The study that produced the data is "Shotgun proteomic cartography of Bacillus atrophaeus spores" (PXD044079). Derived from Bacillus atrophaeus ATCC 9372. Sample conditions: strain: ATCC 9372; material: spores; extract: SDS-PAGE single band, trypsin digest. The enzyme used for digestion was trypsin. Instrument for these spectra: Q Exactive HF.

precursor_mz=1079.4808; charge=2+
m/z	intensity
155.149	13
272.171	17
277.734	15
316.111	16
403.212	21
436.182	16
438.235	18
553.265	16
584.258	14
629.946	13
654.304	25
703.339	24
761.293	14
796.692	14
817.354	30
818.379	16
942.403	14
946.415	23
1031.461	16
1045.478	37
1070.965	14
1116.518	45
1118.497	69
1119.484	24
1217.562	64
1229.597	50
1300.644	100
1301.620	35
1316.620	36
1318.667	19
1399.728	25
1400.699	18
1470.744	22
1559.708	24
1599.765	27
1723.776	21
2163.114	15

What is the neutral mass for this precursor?
The calculation (m/z − 1.00728) × 2 returns 2156.947 Da.

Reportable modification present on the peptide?
No, none.

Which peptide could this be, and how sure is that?
SAGGYYDQVVSDVYTDYQK (very high, 99%)

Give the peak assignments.
y3 +YQK at 438.235; y4 +D at 553.265; y5 +T at 654.304; y6 +Y at 817.354; y8 +DV at 1031.461; y9 +S at 1118.497; y10 +V at 1217.562; y11 +V at 1316.620; y13 +DQ at 1559.708; b5 at 436.182; precursor-17^2 at 1070.965

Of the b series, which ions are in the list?
b5.